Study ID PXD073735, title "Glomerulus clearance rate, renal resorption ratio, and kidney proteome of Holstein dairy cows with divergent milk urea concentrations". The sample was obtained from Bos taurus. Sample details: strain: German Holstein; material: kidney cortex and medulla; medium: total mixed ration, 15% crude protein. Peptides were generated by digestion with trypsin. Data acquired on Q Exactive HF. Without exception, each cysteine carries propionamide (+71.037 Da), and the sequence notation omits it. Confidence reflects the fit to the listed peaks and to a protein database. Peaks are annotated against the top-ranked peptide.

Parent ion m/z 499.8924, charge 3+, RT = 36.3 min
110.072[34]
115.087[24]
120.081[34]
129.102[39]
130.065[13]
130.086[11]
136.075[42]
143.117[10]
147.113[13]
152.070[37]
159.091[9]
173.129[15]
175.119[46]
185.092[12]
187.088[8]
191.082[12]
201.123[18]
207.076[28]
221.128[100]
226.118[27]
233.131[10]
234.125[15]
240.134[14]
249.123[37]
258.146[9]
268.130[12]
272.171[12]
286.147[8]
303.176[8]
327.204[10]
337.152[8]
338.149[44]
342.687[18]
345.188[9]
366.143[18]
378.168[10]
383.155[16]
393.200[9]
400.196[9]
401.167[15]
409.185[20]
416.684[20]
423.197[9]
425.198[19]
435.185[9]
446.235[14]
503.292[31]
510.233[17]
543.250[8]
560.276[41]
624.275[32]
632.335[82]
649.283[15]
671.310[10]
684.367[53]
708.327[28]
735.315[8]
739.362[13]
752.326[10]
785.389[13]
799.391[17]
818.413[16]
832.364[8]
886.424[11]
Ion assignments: 175.119 = y1 +R, 409.185 = y3 +SM(ox), 510.233 = y4 +T, 624.275 = y5 +N, 752.326 = y6 +Q, 425.198 = y7 2+ +P, 249.123 = b2 +TF, 378.168 = b3 +E, 435.185 = b4 +G, 649.283 = b6 +VD, 345.188 = y3-CH4SO, 446.235 = y4-CH4SO, 560.276 = y5-CH4SO, 735.315 = y6-NH3, 785.389 = y7-CH4SO, 832.364 = y7-NH3, 393.200 = y7-CH4SO 2+, 416.684 = y7-NH3 2+, 221.128 = a2, 401.167 = internal-EGVD, 120.081 = imm F
Potential peptides:
  TFEGVDPQNTSM(ox)R: high, 99%
Chemical formula: C61H96N18O24S
Monoisotopic mass: 1496.6566 Da
Intensity explained: 37%
Bond coverage: 9 of 12
Source protein: Rab GDP dissociation inhibitor alpha (GDI1, P21856)
Position in protein: 157-169
Measured neutral mass: 1496.655 Da
Order not shown by the fragments: T1-F2, V5-D6, S11-M12